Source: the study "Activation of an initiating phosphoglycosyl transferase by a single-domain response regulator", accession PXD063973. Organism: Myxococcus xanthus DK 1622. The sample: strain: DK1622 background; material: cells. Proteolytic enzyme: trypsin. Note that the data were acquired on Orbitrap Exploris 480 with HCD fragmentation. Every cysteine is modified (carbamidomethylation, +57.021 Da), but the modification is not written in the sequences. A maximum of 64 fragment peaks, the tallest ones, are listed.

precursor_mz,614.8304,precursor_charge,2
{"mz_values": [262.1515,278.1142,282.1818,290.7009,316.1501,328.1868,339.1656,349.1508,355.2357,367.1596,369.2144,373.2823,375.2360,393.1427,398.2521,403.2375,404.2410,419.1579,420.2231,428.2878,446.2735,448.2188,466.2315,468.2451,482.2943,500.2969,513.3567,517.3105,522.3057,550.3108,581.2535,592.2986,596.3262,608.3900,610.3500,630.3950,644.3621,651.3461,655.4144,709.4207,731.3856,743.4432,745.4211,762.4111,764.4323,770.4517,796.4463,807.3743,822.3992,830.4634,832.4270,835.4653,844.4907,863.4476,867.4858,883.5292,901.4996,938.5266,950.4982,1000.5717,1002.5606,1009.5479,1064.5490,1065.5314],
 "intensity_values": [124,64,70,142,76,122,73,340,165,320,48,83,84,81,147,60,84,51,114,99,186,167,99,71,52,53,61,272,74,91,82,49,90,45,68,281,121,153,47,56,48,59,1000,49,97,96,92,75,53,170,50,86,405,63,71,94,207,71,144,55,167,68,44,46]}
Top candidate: EPGTVDLAALSR
Certainty: 99%
Not ruled out: -
PTMs: none; Calculated monoisotopic mass: 1227.6459 Da; Intensity explained: 43%; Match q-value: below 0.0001; Protein: WD domain G-beta repeat/PBS lyase HEAT-like repeat protein (MXAN_0142, Q1DFZ8); Species: Myxococcus xanthus; Stretches of unproven order: G3-T4, S11-R12
Annotation: 745.4211 y_7, 844.4907 y_8, 367.1596 b_4-H2O, 630.3950 y_6, 517.3105 y_5, 446.2735 y_4, 1002.5606 y_10, 262.1515 y_2, 328.1868 internal-VDL, 466.2315 b_5-H2O, 550.3108 y_11^2+, 375.2360 y_3, 581.2535 b_6-H2O, 316.1501 internal-TVD
Looks chimeric with: YNDAIEALYR, 2+, precursor 614.30. Ions: 278.1142 b_2, 393.1427 b_3, 522.3057 y_4, 651.3461 y_5, 764.4323 y_6, 835.4653 y_7, 950.4982 y_8